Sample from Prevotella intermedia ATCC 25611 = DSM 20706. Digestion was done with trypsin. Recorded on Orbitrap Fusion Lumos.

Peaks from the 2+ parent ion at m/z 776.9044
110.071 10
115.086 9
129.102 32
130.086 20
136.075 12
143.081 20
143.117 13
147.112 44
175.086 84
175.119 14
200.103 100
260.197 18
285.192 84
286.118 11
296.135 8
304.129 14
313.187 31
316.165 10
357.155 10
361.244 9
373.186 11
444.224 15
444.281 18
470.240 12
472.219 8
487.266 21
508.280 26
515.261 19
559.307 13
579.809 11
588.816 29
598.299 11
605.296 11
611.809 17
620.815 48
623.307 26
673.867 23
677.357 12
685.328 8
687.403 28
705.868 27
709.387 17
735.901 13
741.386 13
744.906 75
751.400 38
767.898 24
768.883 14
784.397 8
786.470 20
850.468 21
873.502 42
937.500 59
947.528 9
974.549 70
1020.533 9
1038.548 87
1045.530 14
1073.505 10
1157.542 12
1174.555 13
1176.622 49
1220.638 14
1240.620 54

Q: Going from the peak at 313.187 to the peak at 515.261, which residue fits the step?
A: Difference 202.074, in line with tryptophan (W) with oxidation (residue mass 202.074).

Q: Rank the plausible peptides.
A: AAGLW(+15.99)TSVKDM(+15.99)TIK - 90%

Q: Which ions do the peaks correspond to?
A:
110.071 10 n/a
115.086 9 a(2)
129.102 32 y(1)-H2O
130.086 20 y(1)-NH3
136.075 12 n/a
143.081 20 b(2)
143.117 13 n/a
147.112 44 y(1)
175.086 84 n/a
175.119 14 n/a
200.103 100 b(3)
260.197 18 y(2)
285.192 84 a(4)
286.118 11 internal-W(+15.99)T-H2O
296.135 8 n/a
304.129 14 internal-W(+15.99)T
313.187 31 b(4)
316.165 10 internal-LW(+15.99)
357.155 10 n/a
361.244 9 y(3)
373.186 11 internal-GLW(+15.99)
444.224 15 internal-AGLW(+15.99)
444.281 18 y(4)-CH4SO
470.240 12 n/a
472.219 8 n/a
487.266 21 a(5)
508.280 26 y(4)
515.261 19 b(5)
559.307 13 y(5)-CH4SO
579.809 11 n/a
588.816 29 y(10)-CH4SO++
598.299 11 b(6)-H2O
605.296 11 y(5)-H2O
611.809 17 y(10)-H2O++
620.815 48 y(10)++
623.307 26 y(5)
673.867 23 y(12)-CH4SO++
677.357 12 y(11)++
685.328 8 b(7)-H2O
687.403 28 y(6)-CH4SO
705.868 27 y(12)++
709.387 17 y(13)-CH4SO++
735.901 13 n/a
741.386 13 y(13)++
744.906 75 prec-CH4SO++
751.400 38 y(6)
767.898 24 prec-H2O++
768.883 14 n/a
784.397 8 b(8)-H2O
786.470 20 y(7)-CH4SO
850.468 21 y(7)
873.502 42 y(8)-CH4SO
937.500 59 y(8)
947.528 9 n/a
974.549 70 y(9)-CH4SO
1020.533 9 y(9)-H2O
1038.548 87 y(9)
1045.530 14 b(10)
1073.505 10 n/a
1157.542 12 n/a
1174.555 13 b(11)-H2O
1176.622 49 y(10)-CH4SO
1220.638 14 n/a
1240.620 54 y(10)

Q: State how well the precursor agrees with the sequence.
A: The error is -1.6 ppm, given a calculated m/z of 776.9056.

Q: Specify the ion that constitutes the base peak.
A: m/z 200.103, ion b(3), the first 3 residues (AAG), charge 1+.